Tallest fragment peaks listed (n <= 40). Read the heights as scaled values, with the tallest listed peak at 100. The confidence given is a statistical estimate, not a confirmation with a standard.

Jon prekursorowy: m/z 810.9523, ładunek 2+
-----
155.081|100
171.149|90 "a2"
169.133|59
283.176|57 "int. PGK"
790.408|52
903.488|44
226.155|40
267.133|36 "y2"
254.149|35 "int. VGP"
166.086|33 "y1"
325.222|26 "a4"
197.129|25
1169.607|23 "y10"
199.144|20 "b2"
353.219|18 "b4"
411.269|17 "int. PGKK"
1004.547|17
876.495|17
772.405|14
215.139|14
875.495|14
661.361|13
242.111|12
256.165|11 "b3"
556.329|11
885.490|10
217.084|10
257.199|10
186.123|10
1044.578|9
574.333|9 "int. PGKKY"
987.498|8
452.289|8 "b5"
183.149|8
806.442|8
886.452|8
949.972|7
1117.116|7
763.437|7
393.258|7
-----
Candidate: VVGPVPGKKYSEITF (90%)
Modifications: none
Molecular formula: C77H121N17O21
Calculated monoisotopic mass: 1619.8923 Da
Share of listed intensity explained: 42%
Neutral mass: 1619.890 Da
Order not fixed by the main ion series: P6-I13

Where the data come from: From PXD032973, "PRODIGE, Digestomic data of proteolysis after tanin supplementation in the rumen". Sample species: Medicago x varia. The peptides were not produced by a protease digestion step.